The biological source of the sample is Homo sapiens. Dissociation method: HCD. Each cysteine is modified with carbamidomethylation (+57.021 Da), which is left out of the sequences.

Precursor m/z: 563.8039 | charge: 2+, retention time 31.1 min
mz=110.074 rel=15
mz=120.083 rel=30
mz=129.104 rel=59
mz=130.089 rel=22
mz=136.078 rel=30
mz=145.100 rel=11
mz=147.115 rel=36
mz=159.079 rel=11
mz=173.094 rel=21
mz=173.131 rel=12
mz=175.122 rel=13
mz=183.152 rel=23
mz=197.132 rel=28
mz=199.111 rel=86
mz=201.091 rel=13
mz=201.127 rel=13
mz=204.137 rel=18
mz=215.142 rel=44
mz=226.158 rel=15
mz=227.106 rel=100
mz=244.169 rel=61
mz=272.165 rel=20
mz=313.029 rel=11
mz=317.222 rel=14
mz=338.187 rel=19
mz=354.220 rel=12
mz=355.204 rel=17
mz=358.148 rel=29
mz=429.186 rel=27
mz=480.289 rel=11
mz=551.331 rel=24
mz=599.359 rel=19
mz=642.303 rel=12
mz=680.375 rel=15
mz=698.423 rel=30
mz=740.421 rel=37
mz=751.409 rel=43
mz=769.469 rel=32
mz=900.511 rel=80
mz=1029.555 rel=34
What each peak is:
| m/z | ion |
|---|---|
| 147.115 | y1 +K |
| 244.169 | y2 +P |
| 599.359 | y5 +NIQ |
| 769.469 | y7 +AV |
| 900.511 | y8 +M |
| 1029.555 | y9 +E |
| 227.106 | b2 +PE |
| 358.148 | b3 +M |
| 429.186 | b4 +A |
| 642.303 | b6 +VN |
| 129.104 | y1-H2O |
| 130.089 | y1-NH3 |
| 226.158 | y2-H2O |
| 354.220 | y3-H2O |
| 355.204 | y3-NH3 |
| 199.111 | a2 |
Possible peptides:
* PEMAVNIQPK 99%
Modifications: none
Mass error: +7.1 ppm
Bond coverage: 8 of 9
Protein's organism: Homo sapiens
Neutral mass: 1125.593 Da
Residues whose order the peaks leave open: I7-Q8